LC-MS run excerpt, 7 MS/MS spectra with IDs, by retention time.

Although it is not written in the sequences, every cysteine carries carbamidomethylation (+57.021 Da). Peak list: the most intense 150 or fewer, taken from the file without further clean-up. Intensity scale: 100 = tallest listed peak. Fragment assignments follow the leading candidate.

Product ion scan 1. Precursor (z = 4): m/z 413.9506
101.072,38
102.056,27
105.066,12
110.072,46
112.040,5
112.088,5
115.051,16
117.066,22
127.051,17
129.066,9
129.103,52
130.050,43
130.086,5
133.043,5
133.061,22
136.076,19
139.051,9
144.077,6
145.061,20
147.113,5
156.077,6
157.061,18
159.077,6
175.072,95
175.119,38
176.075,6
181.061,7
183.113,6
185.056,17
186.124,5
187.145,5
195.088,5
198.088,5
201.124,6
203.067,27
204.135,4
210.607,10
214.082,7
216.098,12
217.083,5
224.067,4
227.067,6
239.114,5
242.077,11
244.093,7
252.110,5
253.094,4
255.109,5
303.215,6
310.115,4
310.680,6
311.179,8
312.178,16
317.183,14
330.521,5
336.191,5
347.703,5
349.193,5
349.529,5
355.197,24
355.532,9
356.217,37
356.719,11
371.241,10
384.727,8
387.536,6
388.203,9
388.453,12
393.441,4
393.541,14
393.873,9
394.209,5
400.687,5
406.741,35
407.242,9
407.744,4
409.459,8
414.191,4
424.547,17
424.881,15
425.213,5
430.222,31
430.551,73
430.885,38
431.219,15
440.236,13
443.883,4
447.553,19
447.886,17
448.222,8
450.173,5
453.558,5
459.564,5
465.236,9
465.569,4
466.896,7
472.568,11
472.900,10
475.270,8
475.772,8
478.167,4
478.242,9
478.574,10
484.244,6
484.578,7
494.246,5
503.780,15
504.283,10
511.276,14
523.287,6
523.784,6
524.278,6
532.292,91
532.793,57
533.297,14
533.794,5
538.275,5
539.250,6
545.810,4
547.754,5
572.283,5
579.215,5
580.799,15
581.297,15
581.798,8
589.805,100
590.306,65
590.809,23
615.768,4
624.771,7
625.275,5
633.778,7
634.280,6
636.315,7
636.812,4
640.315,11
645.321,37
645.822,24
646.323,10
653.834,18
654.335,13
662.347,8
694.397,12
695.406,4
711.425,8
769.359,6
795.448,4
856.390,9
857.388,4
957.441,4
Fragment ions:
y1: 175.119
y3: 371.241
y3++: 186.124
y6: 711.425
y6++: 356.217
y7++: 406.741
y8++: 475.270
y8+++: 317.183
y9++: 503.780
y9+++: 336.191
y10++: 532.292
y10+++: 355.197
y11++: 589.805
y11+++: 393.541
y12++: 653.834
y13+++: 465.236
y14+++: 484.244
b2: 203.067
y6-NH3: 694.397
y6-NH3++: 347.703
y7-NH3: 795.448
y10-H2O++: 523.287
y11-H2O++: 580.799
y11-NH3++: 581.297
y12-NH3++: 645.321
b2-H2O: 185.056
b3-H2O: 242.077
a2: 175.072
internal GG: 115.051
internal SG-CO: 117.066
internal SG-H2O: 127.051
internal SG: 145.061
internal GH: 195.088
internal SQ-H2O: 198.088
internal SQ: 216.098
internal HT: 239.114
internal QD: 244.093
internal GGH: 252.110
immonium Q: 101.072
immonium H: 110.072
immonium R-NH3: 112.088
a2 isotope: 176.075
y10+++ isotope: 355.532
y6++ isotope: 356.719
y11+++ isotope: 393.873
y11+++ 2nd isotope: 394.209
y7++ isotope: 407.242
y7++ 2nd isotope: 407.744
y13+++ isotope: 465.569
y8++ isotope: 475.772
y14+++ isotope: 484.578
y9++ isotope: 504.283
y10-H2O++ isotope: 523.784
y10++ isotope: 532.793
y10++ 2nd isotope: 533.297
y10++ 3rd isotope: 533.794
y11-NH3++ isotope: 581.798
y11++ isotope: 590.306
y11++ 2nd isotope: 590.809
y12-NH3++ isotope: 645.822
y12-NH3++ 2nd isotope: 646.323
y12++ isotope: 654.335
y6-NH3 isotope: 695.406
Top candidate: DSGSQDGGHTPSRPVR
Assignment confidence: 0.99
Other contenders: n/a

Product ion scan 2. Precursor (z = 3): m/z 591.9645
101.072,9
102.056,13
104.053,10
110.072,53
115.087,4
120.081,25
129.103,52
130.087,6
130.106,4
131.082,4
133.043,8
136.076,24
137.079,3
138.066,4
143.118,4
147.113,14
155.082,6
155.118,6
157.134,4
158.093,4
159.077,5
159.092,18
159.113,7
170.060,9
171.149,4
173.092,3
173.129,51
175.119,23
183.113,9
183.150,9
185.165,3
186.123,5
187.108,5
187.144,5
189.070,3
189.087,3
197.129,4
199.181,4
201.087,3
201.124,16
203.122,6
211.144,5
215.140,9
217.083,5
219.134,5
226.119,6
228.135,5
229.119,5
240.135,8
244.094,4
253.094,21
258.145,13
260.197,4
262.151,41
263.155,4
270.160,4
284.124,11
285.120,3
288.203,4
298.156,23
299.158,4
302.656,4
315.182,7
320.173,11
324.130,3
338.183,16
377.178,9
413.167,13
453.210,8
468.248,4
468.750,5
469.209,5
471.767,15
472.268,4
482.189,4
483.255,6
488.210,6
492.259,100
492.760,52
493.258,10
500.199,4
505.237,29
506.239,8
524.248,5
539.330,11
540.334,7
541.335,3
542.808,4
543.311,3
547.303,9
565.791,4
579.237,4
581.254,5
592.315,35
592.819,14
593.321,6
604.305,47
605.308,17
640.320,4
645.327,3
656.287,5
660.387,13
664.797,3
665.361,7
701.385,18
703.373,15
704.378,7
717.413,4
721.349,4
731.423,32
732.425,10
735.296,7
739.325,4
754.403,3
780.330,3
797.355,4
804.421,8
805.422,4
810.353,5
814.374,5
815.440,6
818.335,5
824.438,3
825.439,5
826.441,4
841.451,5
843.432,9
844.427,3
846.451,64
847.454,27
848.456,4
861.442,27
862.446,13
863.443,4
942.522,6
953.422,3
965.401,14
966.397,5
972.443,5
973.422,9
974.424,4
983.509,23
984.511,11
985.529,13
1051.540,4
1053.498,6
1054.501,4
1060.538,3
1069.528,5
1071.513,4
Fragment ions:
y1: 175.119
y2: 262.151
y3: 377.178
y4: 505.237
y5: 604.305
y5++: 302.656
y6: 703.373
y7: 804.421
y8: 861.442
b2: 315.182
b2++: 158.093
b7: 814.374
b10: 1071.513
y4-NH3: 488.210
y8-H2O: 843.432
y14-H2O++: 721.349
b2-NH3: 298.156
b10-H2O: 1053.498
internal VGT-H2O: 240.135
internal VGT: 258.145
internal PGE: 284.124
internal PGEE: 413.167
internal PGEES: 500.199
immonium Q: 101.072
immonium E: 102.056
immonium W: 159.092
y2 isotope: 263.155
b2-NH3 isotope: 299.158
y4 isotope: 506.239
y5 isotope: 605.308
y6 isotope: 704.378
y7 isotope: 805.422
y8-H2O isotope: 844.427
y8 isotope: 862.446
y8 2nd isotope: 863.443
b10-H2O isotope: 1054.501
Top candidate: WKPGEESVGTVVQDSR
Assignment confidence: 0.99
Other contenders: n/a

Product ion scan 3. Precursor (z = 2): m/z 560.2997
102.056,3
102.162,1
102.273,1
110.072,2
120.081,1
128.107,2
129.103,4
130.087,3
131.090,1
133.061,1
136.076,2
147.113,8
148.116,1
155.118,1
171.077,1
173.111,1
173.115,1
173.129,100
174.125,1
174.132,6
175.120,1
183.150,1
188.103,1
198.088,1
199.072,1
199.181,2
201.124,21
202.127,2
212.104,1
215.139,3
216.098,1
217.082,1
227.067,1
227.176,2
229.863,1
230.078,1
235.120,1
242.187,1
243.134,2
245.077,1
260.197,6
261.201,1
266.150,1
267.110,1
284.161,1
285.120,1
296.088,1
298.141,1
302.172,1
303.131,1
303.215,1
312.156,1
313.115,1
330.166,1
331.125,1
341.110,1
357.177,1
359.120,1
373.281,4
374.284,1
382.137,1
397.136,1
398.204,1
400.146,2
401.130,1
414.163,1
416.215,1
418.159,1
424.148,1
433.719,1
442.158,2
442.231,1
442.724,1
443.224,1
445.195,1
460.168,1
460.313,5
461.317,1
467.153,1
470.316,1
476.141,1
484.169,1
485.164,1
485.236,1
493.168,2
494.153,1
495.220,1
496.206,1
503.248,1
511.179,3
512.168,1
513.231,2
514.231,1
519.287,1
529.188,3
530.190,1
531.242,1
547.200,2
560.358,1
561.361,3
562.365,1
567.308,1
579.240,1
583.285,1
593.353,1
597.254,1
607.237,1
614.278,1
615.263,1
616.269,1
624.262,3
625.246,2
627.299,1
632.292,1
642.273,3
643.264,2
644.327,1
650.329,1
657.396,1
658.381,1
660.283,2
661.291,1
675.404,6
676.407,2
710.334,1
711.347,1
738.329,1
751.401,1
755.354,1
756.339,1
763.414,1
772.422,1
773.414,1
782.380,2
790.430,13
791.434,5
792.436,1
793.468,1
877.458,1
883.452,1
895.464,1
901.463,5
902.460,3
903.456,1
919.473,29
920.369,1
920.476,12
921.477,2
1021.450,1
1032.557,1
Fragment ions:
y1: 147.113
y2: 260.197
y3: 373.281
y4: 460.313
y6: 675.404
y7: 790.430
y8: 919.473
y9: 1032.557
b2: 201.124
b3: 330.166
b4: 445.195
b6: 660.283
y1-H2O: 129.103
y1-NH3: 130.087
y2-H2O: 242.187
y6-H2O: 657.396
y6-NH3: 658.381
y7-H2O: 772.422
y8-H2O: 901.463
b3-H2O: 312.156
b6-H2O: 642.273
a2: 173.129
a3: 302.172
a6: 632.292
internal NT-CO: 188.103
internal NT-H2O: 198.088
internal LL-CO: 199.181
internal LE-CO: 215.139
internal NT: 216.098
internal ED-CO: 217.082
internal ED-H2O: 227.067
internal LL: 227.176
internal DN: 230.078
internal LE: 243.134
internal ED: 245.077
internal NTS-H2O: 285.120
internal NTS: 303.131
internal DNT-H2O: 313.115
internal DNT: 331.125
internal EDN-H2O: 341.110
internal EDN: 359.120
internal NTSL: 416.215
internal DNTS: 418.159
internal EDNT: 460.168
immonium E: 102.056
y1-NH3 isotope: 131.090
y1 isotope: 148.116
a2 isotope: 174.132
b2 isotope: 202.127
y2 isotope: 261.201
y3 isotope: 374.284
y4 isotope: 461.317
b6 isotope: 661.291
y6 isotope: 676.407
y7 isotope: 791.434
y7 2nd isotope: 792.436
y8-H2O isotope: 902.460
y8-H2O 2nd isotope: 903.456
y8 isotope: 920.476
y8 2nd isotope: 921.477
Top candidate: SLEDNTSLLK
Assignment confidence: 0.99
Other contenders: n/a

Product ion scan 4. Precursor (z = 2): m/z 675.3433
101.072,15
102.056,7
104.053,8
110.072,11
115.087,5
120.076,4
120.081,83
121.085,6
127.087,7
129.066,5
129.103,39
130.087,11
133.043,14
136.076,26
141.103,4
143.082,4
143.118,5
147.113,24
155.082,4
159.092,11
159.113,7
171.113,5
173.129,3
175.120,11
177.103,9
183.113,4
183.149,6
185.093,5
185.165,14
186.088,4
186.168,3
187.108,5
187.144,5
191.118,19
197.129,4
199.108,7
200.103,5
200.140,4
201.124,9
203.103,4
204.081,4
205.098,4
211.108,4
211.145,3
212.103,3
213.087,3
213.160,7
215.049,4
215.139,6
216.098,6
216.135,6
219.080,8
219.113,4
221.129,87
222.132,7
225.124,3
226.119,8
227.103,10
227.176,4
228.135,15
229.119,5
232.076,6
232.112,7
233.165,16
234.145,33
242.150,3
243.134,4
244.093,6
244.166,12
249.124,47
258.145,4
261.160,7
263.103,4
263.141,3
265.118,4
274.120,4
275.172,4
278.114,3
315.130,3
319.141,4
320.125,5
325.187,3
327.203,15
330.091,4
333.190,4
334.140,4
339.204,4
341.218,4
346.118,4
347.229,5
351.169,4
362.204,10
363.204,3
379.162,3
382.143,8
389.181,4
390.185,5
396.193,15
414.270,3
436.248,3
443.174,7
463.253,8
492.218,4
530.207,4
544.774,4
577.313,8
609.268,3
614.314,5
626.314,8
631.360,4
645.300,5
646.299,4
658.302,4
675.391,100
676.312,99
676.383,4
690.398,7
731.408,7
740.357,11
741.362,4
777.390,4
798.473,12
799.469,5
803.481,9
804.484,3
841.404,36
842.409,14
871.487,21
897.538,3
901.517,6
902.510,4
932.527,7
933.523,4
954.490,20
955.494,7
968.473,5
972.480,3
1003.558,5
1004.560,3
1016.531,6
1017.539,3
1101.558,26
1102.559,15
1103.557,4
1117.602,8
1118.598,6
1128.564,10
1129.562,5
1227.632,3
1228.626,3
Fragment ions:
y1: 147.113
y2: 275.172
y3: 362.204
y4: 463.253
y5: 626.314
y6: 740.357
y7: 841.404
y8: 954.490
y9: 1101.558
b2: 249.124
b3: 396.193
y1-H2O: 129.103
y1-NH3: 130.087
y2-NH3: 258.145
a2: 221.129
internal TNY: 379.162
immonium Q: 101.072
immonium F: 120.081
immonium Y: 136.076
immonium F isotope: 121.085
a2 isotope: 222.132
y3 isotope: 363.204
y6 isotope: 741.362
y7 isotope: 842.409
y8 isotope: 955.494
y9 isotope: 1102.559
y9 2nd isotope: 1103.557
Top candidate: TFFITNYTSQK
Assignment confidence: 0.99
Other contenders: n/a
Further peaks fit a co-eluting peptide: ACNAELIIMGTR, 2+, precursor 674.84. Ions: y1 175.120, b2 232.076, y3 333.190, b3 346.118, y5 577.313, y6 690.398, y7 803.481, y8 932.527, y9 1003.558, y10 1117.602

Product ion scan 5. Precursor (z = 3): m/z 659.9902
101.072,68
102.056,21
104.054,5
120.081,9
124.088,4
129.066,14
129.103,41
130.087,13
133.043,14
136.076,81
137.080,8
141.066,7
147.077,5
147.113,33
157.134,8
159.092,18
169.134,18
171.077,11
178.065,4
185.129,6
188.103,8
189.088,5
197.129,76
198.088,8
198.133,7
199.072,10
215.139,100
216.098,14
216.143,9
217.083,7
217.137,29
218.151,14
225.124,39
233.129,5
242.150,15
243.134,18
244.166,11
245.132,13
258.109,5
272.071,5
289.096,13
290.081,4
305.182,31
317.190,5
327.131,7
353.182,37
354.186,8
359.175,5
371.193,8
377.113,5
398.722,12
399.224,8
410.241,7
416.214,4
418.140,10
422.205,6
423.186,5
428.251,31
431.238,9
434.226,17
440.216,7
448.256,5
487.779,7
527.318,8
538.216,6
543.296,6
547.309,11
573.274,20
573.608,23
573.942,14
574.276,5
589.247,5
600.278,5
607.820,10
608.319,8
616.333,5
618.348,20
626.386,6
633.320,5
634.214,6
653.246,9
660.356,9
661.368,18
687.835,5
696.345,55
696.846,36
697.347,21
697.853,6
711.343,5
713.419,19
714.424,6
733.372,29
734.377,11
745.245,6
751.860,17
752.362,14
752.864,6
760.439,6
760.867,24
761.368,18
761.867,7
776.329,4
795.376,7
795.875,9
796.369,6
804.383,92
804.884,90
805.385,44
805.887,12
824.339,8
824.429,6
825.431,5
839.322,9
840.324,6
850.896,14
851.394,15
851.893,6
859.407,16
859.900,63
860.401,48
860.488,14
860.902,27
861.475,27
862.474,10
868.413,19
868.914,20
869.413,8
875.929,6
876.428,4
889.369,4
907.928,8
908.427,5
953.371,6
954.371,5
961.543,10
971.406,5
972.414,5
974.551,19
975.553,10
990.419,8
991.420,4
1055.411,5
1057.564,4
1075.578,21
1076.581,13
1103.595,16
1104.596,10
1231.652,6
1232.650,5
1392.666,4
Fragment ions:
y1: 147.113
y2: 218.151
y3: 305.182
y4: 434.226
y5: 547.309
y6: 618.348
y7: 733.372
y8: 861.475
y8++: 431.238
y9: 974.551
y9++: 487.779
y10: 1103.595
y11: 1231.652
y11++: 616.333
y12++: 696.345
y13++: 760.867
y14++: 804.383
y15++: 868.413
b2: 243.134
b3: 371.193
y1-H2O: 129.103
y1-NH3: 130.087
y4-H2O: 416.214
y10-H2O++: 543.296
y11-NH3++: 607.820
y12-NH3++: 687.835
y13-H2O++: 751.860
y14-H2O++: 795.376
y14-NH3++: 795.875
y15-H2O++: 859.407
y15-NH3++: 859.900
b2-H2O: 225.124
b3-H2O: 353.182
b4-H2O: 440.216
a1: 102.056
a2: 215.139
internal AL-CO: 157.134
internal AL: 185.129
internal QS-CO: 188.103
internal SE-CO: 189.088
internal QS-H2O: 198.088
internal SE-H2O: 199.072
internal QS: 216.098
internal SE: 217.083
internal LQ: 242.150
internal QE: 258.109
internal EC-H2O: 272.071
internal CQ: 289.096
internal EC: 290.081
internal SEC: 377.113
internal ECQ: 418.140
immonium Q: 101.072
immonium C(cam): 133.043
a2 isotope: 216.143
b3-H2O isotope: 354.186
y11-NH3++ isotope: 608.319
y12++ isotope: 696.846
y12++ 2nd isotope: 697.347
y12++ 3rd isotope: 697.853
y7 isotope: 734.377
y13-H2O++ isotope: 752.362
y13-H2O++ 2nd isotope: 752.864
y13++ isotope: 761.368
y13++ 2nd isotope: 761.867
y14-NH3++ isotope: 796.369
y14++ isotope: 804.884
y14++ 2nd isotope: 805.385
y14++ 3rd isotope: 805.887
y15-NH3++ isotope: 860.401
y15-NH3++ 2nd isotope: 860.902
y8 isotope: 862.474
y15++ isotope: 868.914
y15++ 2nd isotope: 869.413
y9 isotope: 975.553
y10 isotope: 1104.596
y11 isotope: 1232.650
Top candidate: ELQSECQELKDALESAK
Assignment confidence: 0.99
Other contenders: n/a
Further peaks fit a co-eluting peptide: IMNTFSVVPSPK, 2+, precursor 660.36. Ions: y2 244.166, b2 245.132, b3 359.175, y4 428.251, y5 527.318, y6 626.386, y7 713.419, y8 860.488, y9 961.543, y10 1075.578

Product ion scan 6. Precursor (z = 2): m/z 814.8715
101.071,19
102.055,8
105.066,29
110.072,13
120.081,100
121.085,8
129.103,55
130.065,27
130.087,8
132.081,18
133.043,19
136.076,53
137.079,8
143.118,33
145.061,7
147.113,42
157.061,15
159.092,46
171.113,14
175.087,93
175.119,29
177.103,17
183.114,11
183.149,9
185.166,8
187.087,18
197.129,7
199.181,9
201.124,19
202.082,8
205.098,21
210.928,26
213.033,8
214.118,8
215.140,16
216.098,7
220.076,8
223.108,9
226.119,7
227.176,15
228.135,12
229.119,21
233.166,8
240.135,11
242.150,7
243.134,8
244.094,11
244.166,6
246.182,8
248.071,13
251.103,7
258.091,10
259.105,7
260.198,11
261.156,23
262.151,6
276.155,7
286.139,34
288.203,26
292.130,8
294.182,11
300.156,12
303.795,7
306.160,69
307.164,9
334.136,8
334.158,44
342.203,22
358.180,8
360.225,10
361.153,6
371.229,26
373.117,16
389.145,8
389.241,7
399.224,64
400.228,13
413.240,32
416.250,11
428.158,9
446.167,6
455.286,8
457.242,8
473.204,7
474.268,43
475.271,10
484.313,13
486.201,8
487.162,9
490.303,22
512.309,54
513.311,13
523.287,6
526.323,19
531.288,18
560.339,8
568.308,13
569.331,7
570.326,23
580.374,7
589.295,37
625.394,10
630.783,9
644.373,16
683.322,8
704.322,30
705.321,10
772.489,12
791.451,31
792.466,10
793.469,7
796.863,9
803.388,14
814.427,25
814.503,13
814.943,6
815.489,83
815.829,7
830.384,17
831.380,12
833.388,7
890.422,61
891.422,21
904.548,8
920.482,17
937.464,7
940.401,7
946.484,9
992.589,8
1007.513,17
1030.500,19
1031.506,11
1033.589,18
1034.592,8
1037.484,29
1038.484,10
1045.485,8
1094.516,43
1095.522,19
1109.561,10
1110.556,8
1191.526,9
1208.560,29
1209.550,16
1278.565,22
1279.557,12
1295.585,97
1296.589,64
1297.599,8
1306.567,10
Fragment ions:
y1: 175.119
y2: 288.203
y4: 474.268
y5: 589.295
y6: 704.322
y7: 803.388
y8: 890.422
y9: 1037.484
y10: 1094.516
y11: 1208.560
y12: 1295.585
b2: 334.158
y4-NH3: 457.242
y11-NH3: 1191.526
y12-NH3: 1278.565
a2: 306.160
internal SNG: 259.105
internal GFS: 292.130
internal GEL: 300.156
immonium E: 102.055
immonium F: 120.081
immonium W: 159.092
immonium F isotope: 121.085
a2 isotope: 307.164
y4 isotope: 475.271
y6 isotope: 705.321
y8 isotope: 891.422
y9 isotope: 1038.484
y10 isotope: 1095.522
y12 isotope: 1296.589
y12 2nd isotope: 1297.599
Top candidate: FWSNGFSVDDGELR
Assignment confidence: 0.99
Other contenders: n/a

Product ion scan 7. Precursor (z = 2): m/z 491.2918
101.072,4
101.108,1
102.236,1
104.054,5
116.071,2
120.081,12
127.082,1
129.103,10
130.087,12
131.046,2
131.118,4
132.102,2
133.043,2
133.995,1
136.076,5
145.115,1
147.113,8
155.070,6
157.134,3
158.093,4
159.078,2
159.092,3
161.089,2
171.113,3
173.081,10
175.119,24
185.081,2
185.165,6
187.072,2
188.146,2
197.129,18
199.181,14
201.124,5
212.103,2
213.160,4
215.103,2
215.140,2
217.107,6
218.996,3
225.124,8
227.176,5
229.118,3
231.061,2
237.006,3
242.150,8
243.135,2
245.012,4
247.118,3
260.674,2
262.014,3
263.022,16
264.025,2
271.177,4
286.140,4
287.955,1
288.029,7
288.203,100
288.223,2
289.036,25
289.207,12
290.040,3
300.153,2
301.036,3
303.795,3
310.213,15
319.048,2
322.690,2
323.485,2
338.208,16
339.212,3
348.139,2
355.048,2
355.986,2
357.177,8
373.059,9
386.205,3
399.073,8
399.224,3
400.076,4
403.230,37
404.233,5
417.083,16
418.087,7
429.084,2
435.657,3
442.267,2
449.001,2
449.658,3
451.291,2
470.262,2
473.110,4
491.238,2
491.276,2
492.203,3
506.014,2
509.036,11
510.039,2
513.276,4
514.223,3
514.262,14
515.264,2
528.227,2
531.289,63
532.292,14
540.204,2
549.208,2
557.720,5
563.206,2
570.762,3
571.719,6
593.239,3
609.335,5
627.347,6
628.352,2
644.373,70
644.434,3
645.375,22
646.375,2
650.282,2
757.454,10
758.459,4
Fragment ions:
y1: 175.119
y2: 288.203
y3: 403.230
y4: 531.289
y5: 644.373
y5++: 322.690
y6: 757.454
b2: 225.124
b3: 338.208
b4: 451.291
y1-NH3: 158.093
y2-NH3: 271.177
y3-NH3: 386.205
y4-H2O: 513.276
y4-NH3: 514.262
y5-NH3: 627.347
a2: 197.129
a3: 310.213
internal LI-CO: 199.181
internal DI-CO: 201.124
internal LI: 227.176
internal DI: 229.118
internal LQ: 242.150
internal LQD: 357.177
internal ILQD: 470.262
immonium Q: 101.072
y2 isotope: 289.207
b3 isotope: 339.212
y3 isotope: 404.233
y4-NH3 isotope: 515.264
y4 isotope: 532.292
y5-NH3 isotope: 628.352
y5 isotope: 645.375
y5 2nd isotope: 646.375
y6 isotope: 758.459
Top candidate: [Gln->pyro-Glu]-QLILQDIR
Assignment confidence: 0.99
Other contenders: n/a

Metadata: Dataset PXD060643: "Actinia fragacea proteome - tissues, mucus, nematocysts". The biological material was derived from Actinia fragacea. The sample: extract: SDT buffer protein extract, trypsin digest. Proteins were cut into peptides with trypsin. Data were collected with HCD fragmentation on Q Exactive HF.